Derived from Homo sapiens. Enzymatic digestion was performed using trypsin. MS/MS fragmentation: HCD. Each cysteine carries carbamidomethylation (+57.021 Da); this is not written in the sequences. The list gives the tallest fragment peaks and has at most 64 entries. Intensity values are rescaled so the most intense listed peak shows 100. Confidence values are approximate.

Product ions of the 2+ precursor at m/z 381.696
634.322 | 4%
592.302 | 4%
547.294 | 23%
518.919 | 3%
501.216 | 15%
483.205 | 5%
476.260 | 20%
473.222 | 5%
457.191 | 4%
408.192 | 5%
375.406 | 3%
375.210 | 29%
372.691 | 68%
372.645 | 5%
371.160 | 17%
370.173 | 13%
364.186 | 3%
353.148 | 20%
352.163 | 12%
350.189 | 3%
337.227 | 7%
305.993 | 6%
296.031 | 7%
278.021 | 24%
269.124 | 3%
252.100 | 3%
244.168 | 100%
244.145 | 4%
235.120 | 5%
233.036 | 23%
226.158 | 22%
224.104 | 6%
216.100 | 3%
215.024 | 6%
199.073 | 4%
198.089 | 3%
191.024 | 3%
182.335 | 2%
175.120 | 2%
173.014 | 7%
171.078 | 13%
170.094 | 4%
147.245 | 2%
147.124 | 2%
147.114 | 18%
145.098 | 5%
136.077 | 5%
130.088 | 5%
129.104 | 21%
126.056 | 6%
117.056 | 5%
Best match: QSATMPK
Confidence: 99%
Theoretical neutral mass: 761.3742 Da
Explained intensity: 63%
Bond coverage: 6 of 6
Precursor neutral mass: 761.377 Da
Order taken from the database: none
Identified fragments: y1-H2O 129.104 | y1-NH3 130.088 | y1 147.114 | b2-H2O 198.089 | b2-NH3 199.073 | b2 216.100 | y2-H2O 226.158 | y2 244.168 | b3-H2O 269.124 | b4-H2O 370.173 | b4-NH3 371.160 | p-H2O^2 372.691 | y3 375.210 | y4 476.260 | b5-H2O 501.216 | y5 547.294 | y6 634.322